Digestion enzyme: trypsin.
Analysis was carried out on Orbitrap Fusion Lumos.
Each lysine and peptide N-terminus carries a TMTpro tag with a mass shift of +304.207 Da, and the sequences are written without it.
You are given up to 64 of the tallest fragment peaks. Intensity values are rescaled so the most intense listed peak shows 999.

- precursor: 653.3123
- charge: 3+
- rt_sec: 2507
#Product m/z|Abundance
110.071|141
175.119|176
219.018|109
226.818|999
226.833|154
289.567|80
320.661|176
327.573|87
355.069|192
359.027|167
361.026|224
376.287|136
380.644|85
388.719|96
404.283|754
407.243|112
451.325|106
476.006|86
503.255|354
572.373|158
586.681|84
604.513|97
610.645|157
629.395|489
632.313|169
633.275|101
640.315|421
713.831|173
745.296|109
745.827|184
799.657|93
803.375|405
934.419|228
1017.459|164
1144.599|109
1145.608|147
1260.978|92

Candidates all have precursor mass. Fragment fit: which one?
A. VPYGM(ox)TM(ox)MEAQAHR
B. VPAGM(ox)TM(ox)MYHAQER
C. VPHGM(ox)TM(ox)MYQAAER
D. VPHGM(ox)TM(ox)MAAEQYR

Option B.

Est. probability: 0.95
Peak identities:
ion	m/z
H immonium	110.07
y1	175.12
y5²⁺	320.66
a1	376.29
b1	404.28
y4	503.26
b3	572.37
b4	629.40
y5	640.32
y6	803.38
y7	934.42
y8-CH4SO	1017.46